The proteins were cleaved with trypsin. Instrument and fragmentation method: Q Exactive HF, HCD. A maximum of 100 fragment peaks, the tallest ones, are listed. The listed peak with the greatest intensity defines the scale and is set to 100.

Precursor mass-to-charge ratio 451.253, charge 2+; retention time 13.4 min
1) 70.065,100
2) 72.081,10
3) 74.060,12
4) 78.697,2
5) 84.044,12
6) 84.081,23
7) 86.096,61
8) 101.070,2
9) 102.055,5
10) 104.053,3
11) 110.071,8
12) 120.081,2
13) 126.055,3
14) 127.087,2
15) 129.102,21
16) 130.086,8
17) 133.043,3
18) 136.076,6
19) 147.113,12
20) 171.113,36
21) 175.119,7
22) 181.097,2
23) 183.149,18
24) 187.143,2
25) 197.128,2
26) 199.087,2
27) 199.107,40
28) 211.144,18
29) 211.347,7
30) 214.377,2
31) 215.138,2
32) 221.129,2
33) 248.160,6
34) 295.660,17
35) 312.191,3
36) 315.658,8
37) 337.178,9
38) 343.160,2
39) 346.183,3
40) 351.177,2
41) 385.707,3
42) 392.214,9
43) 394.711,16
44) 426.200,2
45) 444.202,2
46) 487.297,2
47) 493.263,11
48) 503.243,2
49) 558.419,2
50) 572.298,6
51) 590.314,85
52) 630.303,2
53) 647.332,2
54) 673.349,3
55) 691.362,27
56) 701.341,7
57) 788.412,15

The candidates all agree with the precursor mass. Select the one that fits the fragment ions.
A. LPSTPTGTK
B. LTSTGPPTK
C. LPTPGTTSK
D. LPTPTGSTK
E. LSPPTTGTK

Result: D, LPTPTGSTK.

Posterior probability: 99%
Assigned peaks:
147.113	y1+
248.160	y2+
392.214	y4+
493.263	y5+
590.314	y6+
295.660	y6++
691.362	y7+
346.183	y7++
788.412	y8+
394.711	y8++
211.144	b2+
312.191	b3+
129.102	y1-H2O+
130.086	y1-NH3+
572.298	y6-H2O+
673.349	y7-H2O+
337.178	y7-H2O++
385.707	y8-H2O++
183.149	a2+
171.113	int. PT-CO
181.097	int. PT-H2O
199.107	int. PT
343.160	int. PTGS
70.065	Imm-P
74.060	Imm-T
84.081	Imm-K-NH3
86.096	Imm-L/I